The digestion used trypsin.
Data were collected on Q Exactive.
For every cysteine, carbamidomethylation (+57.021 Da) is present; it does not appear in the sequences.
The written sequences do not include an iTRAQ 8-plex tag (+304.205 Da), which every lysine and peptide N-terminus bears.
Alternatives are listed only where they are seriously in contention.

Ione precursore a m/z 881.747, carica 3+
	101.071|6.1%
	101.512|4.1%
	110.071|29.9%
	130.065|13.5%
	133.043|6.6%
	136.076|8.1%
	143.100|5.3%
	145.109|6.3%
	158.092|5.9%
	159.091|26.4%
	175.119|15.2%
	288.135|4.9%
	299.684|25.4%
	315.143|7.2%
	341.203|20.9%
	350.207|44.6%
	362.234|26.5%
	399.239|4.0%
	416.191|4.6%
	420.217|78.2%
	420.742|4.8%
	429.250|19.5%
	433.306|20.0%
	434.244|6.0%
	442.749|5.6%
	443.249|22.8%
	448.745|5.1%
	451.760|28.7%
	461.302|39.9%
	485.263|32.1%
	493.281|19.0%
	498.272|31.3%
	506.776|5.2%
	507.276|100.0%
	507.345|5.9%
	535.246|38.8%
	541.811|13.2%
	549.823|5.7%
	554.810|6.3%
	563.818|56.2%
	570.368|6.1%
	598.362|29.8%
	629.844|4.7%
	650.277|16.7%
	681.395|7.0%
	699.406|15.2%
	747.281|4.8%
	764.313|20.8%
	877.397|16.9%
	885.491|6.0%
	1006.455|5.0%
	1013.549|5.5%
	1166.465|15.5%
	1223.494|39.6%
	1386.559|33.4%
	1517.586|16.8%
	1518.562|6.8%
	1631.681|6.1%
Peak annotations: 101.071 Q immonium, 110.071 H immonium, 133.043 C(cam) immonium, 136.076 Y immonium, 158.092 y1-NH3+, 159.091 W immonium, 175.119 y1+, 288.135 TW internal, 299.684 b3++, 315.143 WQ internal, 341.203 b4-H2O++, 350.207 b4++, 362.234 b1+, 416.191 TWQ internal, 420.217 y4+, 433.306 a2+, 434.244 b5-H2O++, 443.249 b5++, 461.302 b2+, 498.272 b6-H2O++, 507.276 b6++, 535.246 y5+, 554.810 b7-H2O++, 563.818 b7++, 570.368 a3+, 598.362 b3+, 650.277 y6+, 681.395 b4-H2O+, 699.406 b4+, 747.281 y7-NH3+, 764.313 y7+, 877.397 y8+, 885.491 b5+, 1006.455 y9+, 1013.549 b6+, 1166.465 y10+, 1223.494 y11+, 1386.559 y12+, 1517.586 y13+
Top hit: GVHTWQLMYGCELNDDGSTR, 99%
PTMs: only the fixed ones
Formula: C105[13C]7H171N32[15N]O37S2
Explained intensity: 82%
Bonds covered: 17 of 19
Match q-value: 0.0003
Residues the ladder does not order: G17-T19